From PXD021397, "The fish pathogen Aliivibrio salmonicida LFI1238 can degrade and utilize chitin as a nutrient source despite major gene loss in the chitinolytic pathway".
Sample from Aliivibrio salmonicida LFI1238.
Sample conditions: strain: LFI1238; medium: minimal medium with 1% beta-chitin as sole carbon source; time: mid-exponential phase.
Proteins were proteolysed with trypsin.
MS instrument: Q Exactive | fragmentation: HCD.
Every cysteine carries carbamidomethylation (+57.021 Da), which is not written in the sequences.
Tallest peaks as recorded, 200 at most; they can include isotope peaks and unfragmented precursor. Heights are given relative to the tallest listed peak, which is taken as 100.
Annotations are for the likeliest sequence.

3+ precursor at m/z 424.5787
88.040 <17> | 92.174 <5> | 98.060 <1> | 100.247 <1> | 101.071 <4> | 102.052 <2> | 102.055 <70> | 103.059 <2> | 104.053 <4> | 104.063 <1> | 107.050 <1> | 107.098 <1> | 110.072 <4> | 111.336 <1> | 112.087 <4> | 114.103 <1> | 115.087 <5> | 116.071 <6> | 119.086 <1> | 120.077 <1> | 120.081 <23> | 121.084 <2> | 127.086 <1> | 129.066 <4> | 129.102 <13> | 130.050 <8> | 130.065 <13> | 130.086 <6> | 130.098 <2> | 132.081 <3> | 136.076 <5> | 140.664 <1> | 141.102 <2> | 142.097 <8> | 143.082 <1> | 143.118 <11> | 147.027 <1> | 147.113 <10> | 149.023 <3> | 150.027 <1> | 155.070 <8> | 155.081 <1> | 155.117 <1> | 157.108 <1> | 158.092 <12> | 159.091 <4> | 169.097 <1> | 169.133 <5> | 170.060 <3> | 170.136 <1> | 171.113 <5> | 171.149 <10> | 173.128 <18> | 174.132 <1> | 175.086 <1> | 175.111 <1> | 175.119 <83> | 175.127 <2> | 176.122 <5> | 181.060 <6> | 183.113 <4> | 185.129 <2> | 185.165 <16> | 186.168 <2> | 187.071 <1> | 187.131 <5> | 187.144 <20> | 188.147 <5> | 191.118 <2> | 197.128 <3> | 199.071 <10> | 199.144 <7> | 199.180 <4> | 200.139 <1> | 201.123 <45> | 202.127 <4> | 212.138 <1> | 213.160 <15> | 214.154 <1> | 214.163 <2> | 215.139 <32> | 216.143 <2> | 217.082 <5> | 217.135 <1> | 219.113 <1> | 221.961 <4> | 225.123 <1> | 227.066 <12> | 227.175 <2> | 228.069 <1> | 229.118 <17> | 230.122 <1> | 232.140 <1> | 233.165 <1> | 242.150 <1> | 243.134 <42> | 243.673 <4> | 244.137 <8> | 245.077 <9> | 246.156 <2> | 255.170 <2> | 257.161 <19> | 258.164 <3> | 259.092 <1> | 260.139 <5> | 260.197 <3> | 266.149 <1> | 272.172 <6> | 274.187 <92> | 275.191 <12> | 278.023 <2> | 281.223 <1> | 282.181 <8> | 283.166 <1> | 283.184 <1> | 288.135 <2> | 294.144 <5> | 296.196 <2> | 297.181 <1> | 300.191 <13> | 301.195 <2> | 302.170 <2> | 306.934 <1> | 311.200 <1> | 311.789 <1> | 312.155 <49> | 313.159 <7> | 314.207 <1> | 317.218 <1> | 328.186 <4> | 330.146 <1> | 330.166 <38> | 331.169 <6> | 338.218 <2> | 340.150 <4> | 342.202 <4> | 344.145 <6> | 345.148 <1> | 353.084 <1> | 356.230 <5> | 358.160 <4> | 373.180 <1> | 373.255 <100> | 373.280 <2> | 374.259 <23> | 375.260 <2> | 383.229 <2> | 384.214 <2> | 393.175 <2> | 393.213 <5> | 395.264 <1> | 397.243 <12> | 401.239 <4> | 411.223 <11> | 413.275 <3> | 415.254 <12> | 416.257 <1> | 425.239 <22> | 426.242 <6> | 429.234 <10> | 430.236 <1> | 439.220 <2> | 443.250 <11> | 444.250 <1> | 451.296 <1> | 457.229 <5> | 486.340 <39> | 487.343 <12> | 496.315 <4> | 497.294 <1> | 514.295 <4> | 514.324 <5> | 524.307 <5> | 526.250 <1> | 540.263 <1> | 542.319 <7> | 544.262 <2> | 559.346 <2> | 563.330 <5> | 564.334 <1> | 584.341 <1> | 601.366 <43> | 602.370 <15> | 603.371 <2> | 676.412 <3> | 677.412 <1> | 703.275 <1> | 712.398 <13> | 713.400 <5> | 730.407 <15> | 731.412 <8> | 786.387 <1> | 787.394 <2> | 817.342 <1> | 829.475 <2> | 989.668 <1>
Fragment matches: y3 373.255; y2 274.187; y1 175.119; imm(E) 102.055; b3-18 312.155; internal-SL 201.123; y5 601.366; b2 243.134; y4 486.340; b3 330.166; a2 215.139; y3 M+1 374.259; y2-17 257.161; internal-SL-28 173.128; internal-VE 229.118; imm(D) 88.040; internal-LV-28 185.165; y5 M+1 602.370; y6 730.407; internal-LV 213.160; internal-SLV 300.191; y6-18 712.398; internal-ED-18 227.066; y4 M+1 487.343; y2 M+1 275.191; y1-17 158.092; a4 415.254; b4 443.250; internal-ES-18 199.071; internal-ESLV 429.234; internal-VV-28 171.149; internal-ED 245.077; internal-SLV-18 282.181; y6 M+1 731.412; b2 M+1 244.137; internal-VV 199.144; b3-18 M+1 313.159; b5 542.319; b3 M+1 331.169; internal-VED 344.145; internal-ES 217.082; b5-18 524.307; y1 M+1 176.122; internal-LVED 457.229; y6-18 M+1 713.400; a5 514.324; y3-17 356.230; y3^2 187.131; internal-EDL-18 340.150; internal-SL-18 183.113; internal-DLV 328.186; y4^2 243.673; internal-LVE 342.202; internal-SL M+1 202.127; imm(R-17) 112.087; internal-EDL 358.160; y2-17 M+1 258.164; y7 829.475; a2 M+1 216.143; internal-SLV M+1 301.195; y3 M+2 375.260; y5 M+2 603.371; imm(E) M+1 103.059; internal-LV M+1 214.163; internal-LV-28 M+1 186.168; a3 302.170; internal-ESLV M+1 430.236; y1-18 157.108; internal-SL-28 M+1 174.132; b7 786.387; internal-VE M+1 230.122; a4 M+1 416.257; internal-ED-18 M+1 228.069; internal-VED M+1 345.148; internal-SLV-18 M+1 283.184; b2-18 225.123; b4 M+1 444.250; y5-17 584.341
Ranking: {"LESLVEDLVVR": 0.99}
Mods: none; Formula: C56H98N14O19; Precursor mass error: +0.8 ppm; Matched intensity: 73%; Bonds covered: 9 of 10; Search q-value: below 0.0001; Source protein: Chaperone protein DnaK (dnaK, B6EKA1); Species: Aliivibrio salmonicida; Precursor neutral mass: 1270.714 Da